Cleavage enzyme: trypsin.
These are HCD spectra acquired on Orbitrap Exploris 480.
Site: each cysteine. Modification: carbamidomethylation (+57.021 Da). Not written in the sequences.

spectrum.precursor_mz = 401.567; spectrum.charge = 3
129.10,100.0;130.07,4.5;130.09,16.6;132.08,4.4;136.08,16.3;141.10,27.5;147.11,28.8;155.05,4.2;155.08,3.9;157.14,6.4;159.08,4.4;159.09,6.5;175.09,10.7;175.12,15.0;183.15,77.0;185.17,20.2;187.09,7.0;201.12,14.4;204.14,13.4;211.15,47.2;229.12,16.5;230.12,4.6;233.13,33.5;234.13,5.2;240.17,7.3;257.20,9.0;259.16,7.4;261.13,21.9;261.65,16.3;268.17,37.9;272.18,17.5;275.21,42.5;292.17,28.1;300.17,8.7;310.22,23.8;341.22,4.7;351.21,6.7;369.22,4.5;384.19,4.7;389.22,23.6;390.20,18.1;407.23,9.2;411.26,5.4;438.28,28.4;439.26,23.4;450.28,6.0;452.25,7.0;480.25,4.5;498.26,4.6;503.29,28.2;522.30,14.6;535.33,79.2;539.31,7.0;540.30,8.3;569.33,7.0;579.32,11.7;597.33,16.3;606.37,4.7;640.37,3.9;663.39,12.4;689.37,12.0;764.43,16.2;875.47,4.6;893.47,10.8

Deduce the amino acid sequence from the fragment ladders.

The neutral mass is 1201.679 Da for the 3+ precursor at m/z 401.567.

Series: y; read from: C-terminus; start: water plus a proton (19.018):
y1 147.11: +128.09 = K
y2 275.21: +128.10 = K
y3 438.28: +163.07 = Y
y4 535.33: +97.05 = P
y5 606.37: +71.04 = A
y6 663.39: +57.02 = G
y7 764.43: +101.04 = T
y8 893.47: +129.04 = E
Remainder from the last y ion to MH+: 309.22 = a gap (residues unknown)

Reading the b ions from the N-terminus, with a proton (1.007) as the start:
b2 211.15: +210.14 = perhaps L/I + P (order unknown)
b3 310.22: +99.07 = V
b4 439.26: +129.04 = E
b5 540.30: +101.04 = T
b6 597.33: +57.03 = G

Partial sequence: [210.14 Da]VETGAPYKK.

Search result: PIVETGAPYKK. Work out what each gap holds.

- PI: calculated 210.137, observed 210.14
Its calculated mass is 1201.671 Da, and the precursor gives 1201.679.

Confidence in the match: secure
Ion assignments: 129.10: y1-H2O, 130.09: y1-NH3, 136.08: imm Y, 147.11: y1, 159.08: TG internal, 183.15: a2, 201.12: VE-CO internal, 211.15: b2, 229.12: VE internal, 233.13: PY-CO internal, 257.20: y2-H2O, 261.13: PY internal, 268.17: y4++, 275.21: y2, 292.17: YK internal, 310.22: b3, 369.22: y10+++, 389.22: PYK internal, 411.26: a4, 438.28: y3, 439.26: b4, 522.30: b5-H2O, 535.33: y4, 540.30: b5, 569.33: a6, 579.32: b6-H2O, 597.33: b6, 606.37: y5, 663.39: y6, 764.43: y7, 875.47: y8-H2O, 893.47: y8